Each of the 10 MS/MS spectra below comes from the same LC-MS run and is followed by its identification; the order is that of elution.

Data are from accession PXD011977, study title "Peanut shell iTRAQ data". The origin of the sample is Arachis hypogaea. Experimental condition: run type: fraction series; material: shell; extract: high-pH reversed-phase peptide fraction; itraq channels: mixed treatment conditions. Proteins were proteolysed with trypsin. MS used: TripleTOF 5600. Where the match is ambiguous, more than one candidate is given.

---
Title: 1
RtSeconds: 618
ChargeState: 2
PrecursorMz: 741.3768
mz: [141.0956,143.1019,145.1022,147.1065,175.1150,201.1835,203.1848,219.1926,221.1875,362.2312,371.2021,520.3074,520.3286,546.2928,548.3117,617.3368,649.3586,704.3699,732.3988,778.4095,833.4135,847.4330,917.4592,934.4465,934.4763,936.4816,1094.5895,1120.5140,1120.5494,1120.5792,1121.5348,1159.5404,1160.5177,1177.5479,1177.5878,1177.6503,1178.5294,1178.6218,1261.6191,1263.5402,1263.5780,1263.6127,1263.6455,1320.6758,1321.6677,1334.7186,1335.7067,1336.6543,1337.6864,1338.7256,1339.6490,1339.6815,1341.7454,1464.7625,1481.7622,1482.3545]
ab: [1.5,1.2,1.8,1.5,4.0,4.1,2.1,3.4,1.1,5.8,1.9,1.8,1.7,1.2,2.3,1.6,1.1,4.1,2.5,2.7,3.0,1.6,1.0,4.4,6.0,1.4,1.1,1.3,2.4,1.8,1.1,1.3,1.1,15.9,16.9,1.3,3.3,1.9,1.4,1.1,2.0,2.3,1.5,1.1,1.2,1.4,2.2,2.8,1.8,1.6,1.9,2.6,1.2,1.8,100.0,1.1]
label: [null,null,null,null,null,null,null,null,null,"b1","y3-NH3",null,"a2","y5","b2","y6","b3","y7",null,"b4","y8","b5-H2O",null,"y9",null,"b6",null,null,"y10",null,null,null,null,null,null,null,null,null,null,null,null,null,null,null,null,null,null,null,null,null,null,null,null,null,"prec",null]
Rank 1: (+304.21)-GWTESASANVR, probability 0.90
Calculated monoisotopic mass: 1480.7577 Da | Share of listed intensity explained: 56% | Bond coverage: 6 of 10

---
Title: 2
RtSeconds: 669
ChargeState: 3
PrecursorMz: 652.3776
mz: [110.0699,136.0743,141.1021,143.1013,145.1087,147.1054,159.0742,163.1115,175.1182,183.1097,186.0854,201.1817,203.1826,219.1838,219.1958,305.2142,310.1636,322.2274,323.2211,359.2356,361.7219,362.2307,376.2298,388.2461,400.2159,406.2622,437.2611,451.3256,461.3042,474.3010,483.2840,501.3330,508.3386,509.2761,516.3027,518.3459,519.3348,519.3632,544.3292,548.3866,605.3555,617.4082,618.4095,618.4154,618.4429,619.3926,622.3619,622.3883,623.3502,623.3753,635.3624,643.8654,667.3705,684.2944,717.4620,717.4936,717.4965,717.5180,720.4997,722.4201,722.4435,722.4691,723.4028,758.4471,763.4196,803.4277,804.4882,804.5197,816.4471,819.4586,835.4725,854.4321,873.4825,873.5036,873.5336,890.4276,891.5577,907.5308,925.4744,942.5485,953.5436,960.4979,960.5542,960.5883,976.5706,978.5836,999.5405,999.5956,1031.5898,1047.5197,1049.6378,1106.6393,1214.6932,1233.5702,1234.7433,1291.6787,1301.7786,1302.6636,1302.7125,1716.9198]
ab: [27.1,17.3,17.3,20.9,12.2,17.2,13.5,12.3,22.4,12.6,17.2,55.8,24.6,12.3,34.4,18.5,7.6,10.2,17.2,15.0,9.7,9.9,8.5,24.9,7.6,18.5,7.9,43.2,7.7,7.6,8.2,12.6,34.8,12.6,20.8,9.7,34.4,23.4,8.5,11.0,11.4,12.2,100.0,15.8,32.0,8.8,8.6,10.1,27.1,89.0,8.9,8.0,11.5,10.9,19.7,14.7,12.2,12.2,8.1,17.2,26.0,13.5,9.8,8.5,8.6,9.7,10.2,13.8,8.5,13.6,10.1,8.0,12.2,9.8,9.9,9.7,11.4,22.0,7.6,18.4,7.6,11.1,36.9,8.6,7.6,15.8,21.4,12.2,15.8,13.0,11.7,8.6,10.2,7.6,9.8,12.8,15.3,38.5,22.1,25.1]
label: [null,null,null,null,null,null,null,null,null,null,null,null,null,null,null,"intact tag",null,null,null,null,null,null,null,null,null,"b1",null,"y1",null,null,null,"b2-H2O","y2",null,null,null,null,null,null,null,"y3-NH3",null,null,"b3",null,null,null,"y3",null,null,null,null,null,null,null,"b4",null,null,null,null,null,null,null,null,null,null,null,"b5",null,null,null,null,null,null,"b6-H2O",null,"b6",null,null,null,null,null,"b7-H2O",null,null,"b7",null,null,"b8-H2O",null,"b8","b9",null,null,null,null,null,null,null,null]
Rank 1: (+304.21)-TIVVSSSAGQVNGK(+304.21), probability 0.99
Calculated monoisotopic mass: 1954.1309 Da | Share of listed intensity explained: 18% | Bond coverage: 11 of 13

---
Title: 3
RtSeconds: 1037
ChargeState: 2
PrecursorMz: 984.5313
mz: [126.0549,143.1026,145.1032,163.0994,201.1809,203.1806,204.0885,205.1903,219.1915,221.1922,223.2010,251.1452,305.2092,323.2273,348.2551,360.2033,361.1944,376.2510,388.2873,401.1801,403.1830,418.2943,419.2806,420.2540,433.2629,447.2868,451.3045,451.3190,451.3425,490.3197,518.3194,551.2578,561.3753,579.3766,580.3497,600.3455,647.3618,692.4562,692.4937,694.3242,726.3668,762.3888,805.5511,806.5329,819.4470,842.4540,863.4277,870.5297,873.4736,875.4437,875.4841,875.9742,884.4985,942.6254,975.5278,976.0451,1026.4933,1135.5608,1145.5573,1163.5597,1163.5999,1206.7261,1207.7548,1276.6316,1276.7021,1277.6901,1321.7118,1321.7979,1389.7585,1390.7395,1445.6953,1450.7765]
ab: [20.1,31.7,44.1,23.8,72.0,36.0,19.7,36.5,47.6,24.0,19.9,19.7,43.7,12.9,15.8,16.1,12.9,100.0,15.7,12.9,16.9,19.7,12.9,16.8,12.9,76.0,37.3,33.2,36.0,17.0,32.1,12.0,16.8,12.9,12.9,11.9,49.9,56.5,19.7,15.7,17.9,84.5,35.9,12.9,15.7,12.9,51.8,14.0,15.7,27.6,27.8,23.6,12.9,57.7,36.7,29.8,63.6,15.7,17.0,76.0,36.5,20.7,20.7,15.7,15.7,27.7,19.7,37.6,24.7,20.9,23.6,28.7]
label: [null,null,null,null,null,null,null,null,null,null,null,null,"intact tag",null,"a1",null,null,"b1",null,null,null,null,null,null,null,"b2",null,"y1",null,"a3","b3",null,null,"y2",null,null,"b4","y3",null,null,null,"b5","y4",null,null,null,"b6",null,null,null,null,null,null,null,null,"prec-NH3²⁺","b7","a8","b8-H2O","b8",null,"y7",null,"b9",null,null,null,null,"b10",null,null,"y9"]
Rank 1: (+304.21)-AAAEDTYHILQK(+304.21), probability 0.99
Calculated monoisotopic mass: 1967.0937 Da | Share of listed intensity explained: 43% | Bond coverage: 11 of 11

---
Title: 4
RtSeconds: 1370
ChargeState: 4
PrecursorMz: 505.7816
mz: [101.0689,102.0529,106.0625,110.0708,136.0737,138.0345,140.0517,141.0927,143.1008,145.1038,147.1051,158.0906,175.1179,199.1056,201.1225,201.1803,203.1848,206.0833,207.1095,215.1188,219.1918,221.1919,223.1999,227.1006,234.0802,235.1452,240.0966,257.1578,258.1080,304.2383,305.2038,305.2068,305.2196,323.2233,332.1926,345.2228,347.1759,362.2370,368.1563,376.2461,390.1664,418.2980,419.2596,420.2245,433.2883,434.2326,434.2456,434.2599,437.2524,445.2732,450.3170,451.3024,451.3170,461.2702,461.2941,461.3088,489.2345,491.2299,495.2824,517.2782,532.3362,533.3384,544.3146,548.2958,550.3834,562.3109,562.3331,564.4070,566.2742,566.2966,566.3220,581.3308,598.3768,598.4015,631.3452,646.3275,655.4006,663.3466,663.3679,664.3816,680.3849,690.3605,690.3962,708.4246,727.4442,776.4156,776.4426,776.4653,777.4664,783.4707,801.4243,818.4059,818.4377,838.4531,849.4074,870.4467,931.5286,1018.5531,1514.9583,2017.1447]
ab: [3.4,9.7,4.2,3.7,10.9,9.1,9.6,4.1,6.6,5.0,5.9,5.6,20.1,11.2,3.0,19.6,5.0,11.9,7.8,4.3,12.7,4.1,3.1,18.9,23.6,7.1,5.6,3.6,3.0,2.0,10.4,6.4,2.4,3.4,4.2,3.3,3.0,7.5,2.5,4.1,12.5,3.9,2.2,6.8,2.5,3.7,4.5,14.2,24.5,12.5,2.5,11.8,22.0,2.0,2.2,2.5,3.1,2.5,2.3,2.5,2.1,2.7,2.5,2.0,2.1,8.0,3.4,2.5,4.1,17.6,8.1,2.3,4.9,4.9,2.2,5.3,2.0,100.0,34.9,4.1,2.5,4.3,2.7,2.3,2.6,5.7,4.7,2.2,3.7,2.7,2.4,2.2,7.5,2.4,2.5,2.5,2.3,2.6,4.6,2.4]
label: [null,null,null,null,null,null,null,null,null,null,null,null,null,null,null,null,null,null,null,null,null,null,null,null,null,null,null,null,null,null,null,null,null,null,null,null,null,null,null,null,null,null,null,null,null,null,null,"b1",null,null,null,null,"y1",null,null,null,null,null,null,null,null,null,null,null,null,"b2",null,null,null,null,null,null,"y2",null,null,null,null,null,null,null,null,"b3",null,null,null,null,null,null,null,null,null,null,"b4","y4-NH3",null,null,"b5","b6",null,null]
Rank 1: (+304.21)-EQQQISFQEFK(+304.21), probability 0.90
Calculated monoisotopic mass: 2019.0887 Da | Share of listed intensity explained: 10% | Bond coverage: 8 of 10

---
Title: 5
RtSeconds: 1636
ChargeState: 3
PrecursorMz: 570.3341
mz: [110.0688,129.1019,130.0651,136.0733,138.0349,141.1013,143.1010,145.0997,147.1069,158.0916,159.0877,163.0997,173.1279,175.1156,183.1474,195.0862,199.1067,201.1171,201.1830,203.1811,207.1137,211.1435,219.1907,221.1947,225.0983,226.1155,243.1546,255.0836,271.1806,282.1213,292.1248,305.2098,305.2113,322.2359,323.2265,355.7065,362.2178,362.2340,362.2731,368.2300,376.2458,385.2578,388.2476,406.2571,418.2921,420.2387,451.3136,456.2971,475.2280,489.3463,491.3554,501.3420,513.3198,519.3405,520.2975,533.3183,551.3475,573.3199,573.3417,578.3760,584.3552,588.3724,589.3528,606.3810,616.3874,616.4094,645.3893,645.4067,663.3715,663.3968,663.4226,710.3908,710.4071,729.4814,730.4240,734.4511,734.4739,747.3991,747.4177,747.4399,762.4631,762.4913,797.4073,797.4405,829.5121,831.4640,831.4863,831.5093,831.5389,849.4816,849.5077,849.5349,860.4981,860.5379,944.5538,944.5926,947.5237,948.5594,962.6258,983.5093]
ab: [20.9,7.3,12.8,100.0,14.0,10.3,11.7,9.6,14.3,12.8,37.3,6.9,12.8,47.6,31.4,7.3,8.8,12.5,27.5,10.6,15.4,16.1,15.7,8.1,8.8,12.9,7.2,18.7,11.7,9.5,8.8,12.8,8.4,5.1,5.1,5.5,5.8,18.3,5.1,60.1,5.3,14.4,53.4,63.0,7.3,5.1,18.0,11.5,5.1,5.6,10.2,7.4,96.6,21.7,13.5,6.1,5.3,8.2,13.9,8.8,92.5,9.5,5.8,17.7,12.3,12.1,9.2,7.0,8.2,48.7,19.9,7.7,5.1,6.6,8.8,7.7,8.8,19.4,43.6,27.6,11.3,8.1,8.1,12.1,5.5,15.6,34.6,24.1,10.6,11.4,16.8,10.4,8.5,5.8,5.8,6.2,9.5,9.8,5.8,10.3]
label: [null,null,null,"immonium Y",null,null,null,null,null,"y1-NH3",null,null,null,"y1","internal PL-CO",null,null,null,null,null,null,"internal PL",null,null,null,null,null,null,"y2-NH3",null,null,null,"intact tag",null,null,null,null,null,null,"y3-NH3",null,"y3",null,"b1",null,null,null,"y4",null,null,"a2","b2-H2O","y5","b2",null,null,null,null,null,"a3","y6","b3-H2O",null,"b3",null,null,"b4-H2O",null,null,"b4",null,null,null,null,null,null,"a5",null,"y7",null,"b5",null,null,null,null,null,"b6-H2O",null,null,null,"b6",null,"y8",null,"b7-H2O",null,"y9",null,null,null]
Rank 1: (+304.21)-TLSGVSLYAGAPLR, probability 0.99
Calculated monoisotopic mass: 1707.9826 Da | Share of listed intensity explained: 50% | Bond coverage: 12 of 13

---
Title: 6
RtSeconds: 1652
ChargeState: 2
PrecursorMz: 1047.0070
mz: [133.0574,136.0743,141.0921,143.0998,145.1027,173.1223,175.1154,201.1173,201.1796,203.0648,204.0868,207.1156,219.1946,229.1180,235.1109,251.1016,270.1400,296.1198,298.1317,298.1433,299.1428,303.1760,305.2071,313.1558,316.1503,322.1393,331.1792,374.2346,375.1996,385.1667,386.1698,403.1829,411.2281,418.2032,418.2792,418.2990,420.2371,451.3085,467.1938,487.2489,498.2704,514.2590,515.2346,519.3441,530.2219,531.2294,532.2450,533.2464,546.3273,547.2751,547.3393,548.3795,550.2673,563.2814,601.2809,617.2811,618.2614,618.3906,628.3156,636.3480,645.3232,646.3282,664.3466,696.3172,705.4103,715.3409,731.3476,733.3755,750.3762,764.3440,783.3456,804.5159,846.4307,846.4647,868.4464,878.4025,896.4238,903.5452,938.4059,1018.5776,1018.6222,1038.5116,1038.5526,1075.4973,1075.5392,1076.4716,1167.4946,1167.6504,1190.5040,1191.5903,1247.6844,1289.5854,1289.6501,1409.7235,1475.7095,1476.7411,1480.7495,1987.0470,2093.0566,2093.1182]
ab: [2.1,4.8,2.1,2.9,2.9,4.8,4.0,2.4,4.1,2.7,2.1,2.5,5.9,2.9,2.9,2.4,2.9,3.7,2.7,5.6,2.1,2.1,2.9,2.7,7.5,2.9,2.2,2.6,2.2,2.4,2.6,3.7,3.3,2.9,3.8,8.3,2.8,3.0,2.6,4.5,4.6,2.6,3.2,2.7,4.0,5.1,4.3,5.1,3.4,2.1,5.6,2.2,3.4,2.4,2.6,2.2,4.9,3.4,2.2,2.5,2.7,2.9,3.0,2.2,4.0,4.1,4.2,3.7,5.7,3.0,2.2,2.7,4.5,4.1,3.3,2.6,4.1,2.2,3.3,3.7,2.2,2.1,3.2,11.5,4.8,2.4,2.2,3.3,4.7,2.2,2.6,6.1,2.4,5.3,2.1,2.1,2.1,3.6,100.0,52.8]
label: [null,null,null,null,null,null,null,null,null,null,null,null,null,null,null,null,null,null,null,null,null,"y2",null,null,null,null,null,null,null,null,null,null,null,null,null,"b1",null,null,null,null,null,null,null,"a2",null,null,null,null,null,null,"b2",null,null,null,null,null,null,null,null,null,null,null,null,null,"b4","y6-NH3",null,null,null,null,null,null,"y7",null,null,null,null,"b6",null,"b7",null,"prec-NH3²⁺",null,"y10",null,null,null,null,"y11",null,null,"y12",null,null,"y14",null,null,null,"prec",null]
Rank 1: (+304.21)-LEASVVDGGDNWSVGQR, probability 0.90
Calculated monoisotopic mass: 2092.0492 Da | Share of listed intensity explained: 34% | Bond coverage: 9 of 16

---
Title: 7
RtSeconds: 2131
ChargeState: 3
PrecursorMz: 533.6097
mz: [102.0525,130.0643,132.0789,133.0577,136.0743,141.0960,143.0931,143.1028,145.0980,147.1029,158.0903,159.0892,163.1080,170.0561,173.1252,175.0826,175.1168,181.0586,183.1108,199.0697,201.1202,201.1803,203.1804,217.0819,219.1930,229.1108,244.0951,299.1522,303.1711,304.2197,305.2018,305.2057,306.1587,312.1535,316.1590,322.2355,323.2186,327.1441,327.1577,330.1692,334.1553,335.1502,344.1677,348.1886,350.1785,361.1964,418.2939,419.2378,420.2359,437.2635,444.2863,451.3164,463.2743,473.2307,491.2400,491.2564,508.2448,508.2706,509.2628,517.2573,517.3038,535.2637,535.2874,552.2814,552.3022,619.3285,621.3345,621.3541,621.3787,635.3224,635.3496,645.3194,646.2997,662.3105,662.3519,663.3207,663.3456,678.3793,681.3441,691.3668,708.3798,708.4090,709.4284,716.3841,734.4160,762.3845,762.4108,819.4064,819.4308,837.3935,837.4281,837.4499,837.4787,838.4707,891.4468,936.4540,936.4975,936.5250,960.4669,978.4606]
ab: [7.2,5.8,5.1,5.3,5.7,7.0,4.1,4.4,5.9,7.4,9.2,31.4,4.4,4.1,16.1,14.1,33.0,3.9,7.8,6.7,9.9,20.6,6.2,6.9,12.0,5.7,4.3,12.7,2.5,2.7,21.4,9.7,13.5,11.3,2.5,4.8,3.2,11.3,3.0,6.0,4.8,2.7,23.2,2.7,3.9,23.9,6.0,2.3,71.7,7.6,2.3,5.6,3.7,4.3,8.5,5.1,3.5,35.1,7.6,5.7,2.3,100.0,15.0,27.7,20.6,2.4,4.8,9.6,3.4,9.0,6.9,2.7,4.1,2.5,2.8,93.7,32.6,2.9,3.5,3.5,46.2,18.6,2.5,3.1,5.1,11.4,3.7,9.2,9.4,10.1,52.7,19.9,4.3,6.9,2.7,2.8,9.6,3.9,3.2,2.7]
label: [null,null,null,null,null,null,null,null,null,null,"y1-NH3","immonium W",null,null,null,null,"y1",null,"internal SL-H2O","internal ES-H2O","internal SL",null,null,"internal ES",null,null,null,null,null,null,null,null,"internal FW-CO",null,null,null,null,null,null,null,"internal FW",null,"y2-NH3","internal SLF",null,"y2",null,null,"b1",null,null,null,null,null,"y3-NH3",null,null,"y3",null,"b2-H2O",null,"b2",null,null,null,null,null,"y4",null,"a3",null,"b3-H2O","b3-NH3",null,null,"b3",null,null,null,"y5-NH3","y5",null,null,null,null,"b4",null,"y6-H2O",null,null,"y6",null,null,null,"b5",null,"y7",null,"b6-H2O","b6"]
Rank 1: (+304.21)-DDQVESLFWR, probability 0.99
Calculated monoisotopic mass: 1597.8043 Da | Share of listed intensity explained: 56% | Bond coverage: 9 of 9 | Protein: 2-isopropylmalate synthase (Ahy_A09g041734, A0A445BDM9) | Organism: Arachis hypogaea

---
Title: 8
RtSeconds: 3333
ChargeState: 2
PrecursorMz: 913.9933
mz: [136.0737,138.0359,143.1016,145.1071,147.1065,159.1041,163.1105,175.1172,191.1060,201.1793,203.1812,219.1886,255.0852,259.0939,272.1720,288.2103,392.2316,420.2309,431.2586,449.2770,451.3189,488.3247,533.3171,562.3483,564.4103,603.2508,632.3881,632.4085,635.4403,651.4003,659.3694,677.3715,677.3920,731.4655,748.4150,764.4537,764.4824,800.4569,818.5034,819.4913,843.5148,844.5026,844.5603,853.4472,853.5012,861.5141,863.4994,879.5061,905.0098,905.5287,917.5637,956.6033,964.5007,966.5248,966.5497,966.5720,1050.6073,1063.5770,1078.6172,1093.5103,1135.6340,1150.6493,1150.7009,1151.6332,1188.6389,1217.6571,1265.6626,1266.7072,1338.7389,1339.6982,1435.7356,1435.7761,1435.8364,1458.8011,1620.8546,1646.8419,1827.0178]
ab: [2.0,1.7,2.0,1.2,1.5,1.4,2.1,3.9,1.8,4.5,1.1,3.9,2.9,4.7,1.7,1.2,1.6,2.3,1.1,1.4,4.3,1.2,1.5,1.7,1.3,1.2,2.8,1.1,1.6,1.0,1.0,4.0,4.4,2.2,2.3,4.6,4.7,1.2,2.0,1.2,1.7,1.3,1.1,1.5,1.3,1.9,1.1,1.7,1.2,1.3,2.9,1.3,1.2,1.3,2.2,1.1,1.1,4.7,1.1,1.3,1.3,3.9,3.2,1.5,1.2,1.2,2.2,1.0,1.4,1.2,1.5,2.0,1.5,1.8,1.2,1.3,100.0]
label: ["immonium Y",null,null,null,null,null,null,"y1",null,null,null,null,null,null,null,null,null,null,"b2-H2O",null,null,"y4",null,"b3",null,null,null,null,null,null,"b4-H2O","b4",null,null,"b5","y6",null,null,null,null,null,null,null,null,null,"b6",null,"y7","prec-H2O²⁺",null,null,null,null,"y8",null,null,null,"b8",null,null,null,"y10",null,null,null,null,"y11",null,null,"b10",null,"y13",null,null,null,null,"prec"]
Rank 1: (+304.21)-SGLDAISDIYSILR, probability 0.99
Calculated monoisotopic mass: 1826.0092 Da | Share of listed intensity explained: 57% | Bond coverage: 9 of 13

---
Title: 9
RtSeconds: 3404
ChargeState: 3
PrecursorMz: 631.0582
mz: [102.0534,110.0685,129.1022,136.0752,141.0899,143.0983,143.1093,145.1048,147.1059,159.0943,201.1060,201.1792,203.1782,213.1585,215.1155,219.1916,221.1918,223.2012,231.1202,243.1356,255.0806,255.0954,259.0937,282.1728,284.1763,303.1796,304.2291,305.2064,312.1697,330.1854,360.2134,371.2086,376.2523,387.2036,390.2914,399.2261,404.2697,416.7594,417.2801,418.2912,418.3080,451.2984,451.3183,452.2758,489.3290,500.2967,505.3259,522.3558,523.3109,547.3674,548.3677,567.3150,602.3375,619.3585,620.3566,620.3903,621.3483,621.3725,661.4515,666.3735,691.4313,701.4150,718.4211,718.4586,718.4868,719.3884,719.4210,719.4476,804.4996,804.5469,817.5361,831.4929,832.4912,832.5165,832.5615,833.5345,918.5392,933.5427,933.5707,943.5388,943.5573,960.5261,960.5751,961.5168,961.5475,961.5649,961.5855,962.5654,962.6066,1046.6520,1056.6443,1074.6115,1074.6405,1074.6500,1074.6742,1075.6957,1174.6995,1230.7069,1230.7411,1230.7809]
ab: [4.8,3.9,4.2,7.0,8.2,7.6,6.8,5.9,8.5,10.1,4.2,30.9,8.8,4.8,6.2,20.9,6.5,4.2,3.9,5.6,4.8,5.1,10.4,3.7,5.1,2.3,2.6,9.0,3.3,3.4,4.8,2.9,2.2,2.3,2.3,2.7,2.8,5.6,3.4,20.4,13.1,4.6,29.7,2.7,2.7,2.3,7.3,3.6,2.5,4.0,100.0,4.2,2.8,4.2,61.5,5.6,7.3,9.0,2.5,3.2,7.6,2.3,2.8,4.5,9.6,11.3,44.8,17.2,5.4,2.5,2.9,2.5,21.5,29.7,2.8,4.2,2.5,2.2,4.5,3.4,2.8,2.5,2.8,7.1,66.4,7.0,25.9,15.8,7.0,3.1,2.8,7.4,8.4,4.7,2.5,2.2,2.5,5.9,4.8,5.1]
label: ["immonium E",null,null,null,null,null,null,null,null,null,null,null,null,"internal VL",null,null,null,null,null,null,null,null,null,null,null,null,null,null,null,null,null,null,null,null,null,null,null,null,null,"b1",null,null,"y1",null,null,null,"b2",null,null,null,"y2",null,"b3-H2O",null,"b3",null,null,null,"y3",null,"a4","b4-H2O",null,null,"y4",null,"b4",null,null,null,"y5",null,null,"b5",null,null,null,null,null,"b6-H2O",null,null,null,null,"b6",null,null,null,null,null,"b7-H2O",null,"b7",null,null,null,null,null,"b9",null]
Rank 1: (+304.21)-LSDVLELVGIPK(+304.21), probability 0.99
Calculated monoisotopic mass: 1890.1651 Da | Share of listed intensity explained: 46% | Bond coverage: 11 of 11

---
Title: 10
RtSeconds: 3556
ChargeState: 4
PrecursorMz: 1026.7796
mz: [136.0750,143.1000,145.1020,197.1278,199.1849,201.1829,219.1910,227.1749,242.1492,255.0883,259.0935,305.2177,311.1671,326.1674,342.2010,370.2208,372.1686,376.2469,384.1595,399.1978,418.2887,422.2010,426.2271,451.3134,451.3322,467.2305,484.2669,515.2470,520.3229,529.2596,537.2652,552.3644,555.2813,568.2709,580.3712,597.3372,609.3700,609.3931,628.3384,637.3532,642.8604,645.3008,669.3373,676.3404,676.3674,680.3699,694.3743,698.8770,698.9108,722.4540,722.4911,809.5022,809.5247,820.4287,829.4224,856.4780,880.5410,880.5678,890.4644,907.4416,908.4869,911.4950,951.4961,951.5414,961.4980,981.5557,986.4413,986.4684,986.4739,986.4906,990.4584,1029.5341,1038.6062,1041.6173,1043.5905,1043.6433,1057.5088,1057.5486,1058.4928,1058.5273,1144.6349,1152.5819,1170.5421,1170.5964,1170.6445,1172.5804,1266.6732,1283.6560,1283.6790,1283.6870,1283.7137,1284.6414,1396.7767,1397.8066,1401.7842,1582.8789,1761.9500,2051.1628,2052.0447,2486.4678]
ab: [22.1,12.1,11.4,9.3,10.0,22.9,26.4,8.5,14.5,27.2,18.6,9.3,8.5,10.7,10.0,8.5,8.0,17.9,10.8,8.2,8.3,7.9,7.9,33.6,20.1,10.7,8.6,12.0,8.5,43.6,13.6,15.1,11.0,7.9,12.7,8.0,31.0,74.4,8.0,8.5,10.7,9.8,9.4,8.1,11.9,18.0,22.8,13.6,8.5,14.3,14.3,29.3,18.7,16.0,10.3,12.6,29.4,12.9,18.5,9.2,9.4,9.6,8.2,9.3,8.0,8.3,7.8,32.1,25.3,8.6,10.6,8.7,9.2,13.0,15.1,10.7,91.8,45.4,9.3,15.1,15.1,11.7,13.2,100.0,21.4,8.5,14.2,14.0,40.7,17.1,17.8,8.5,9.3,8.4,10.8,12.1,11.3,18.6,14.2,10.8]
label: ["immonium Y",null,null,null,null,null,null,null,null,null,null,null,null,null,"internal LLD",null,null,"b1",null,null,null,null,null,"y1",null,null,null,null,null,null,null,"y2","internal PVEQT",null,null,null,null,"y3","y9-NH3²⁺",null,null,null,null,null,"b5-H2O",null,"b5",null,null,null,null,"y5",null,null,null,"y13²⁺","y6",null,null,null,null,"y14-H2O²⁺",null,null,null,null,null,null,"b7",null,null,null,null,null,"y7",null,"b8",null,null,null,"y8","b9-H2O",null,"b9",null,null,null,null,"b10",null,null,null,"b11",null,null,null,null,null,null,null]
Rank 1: (+304.21)-AGSSSYEALLLDAGGTLLQLQNPVEQTYASIGTK(+304.21), probability 0.90
Calculated monoisotopic mass: 4103.1888 Da | Share of listed intensity explained: 37% | Bond coverage: 15 of 33